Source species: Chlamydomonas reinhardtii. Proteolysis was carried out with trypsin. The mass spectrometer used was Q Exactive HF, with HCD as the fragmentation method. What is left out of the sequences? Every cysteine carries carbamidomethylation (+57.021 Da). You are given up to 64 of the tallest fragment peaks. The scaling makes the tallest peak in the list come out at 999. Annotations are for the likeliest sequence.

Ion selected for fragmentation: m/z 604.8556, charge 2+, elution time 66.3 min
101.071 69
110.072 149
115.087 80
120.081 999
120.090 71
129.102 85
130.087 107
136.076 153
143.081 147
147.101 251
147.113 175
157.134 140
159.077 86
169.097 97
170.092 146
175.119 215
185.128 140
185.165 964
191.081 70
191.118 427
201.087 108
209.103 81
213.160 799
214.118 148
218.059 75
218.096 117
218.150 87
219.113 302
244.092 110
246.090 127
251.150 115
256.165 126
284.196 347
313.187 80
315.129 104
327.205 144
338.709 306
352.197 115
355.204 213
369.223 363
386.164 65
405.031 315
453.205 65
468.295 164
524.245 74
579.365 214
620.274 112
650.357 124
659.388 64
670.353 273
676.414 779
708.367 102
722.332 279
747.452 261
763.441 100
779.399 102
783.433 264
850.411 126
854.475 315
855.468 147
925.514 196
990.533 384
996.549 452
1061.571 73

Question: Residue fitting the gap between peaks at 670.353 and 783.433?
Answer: Between the peaks lies a gap of 113.080, matching leucine or isoleucine (L/I), for which the residue mass is 113.084.

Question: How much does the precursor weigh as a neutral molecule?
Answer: The neutral mass is 1207.697 Da, from (m/z − 1.00728) × 2.

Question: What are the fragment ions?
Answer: y1 +K at 147.113; y2 +A at 218.150; y4 +LH at 468.295; y6 +SD at 670.353; y7 +L at 783.433; y8 +A at 854.475; y9 +A at 925.514; y10 +A at 996.549; b2 +VL at 213.160; b3 +A at 284.196; y1-H2O at 129.102; y1-NH3 at 130.087; a2 at 185.165; internal AAA at 214.118; internal LAA at 256.165; internal LAAA at 327.205; imm(H) at 110.072

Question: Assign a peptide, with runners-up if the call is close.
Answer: VLAAALSDLHAK
Conf.: 99%
Runners-up: none
Apparently also in the isolation window: FAGGEAPPLPPR [z=2] - y1 at 175.119; b2 at 219.113; y3 at 369.223; y5 at 579.365; y6 at 676.414; y7 at 747.452; y10 at 990.533; y11 at 1061.571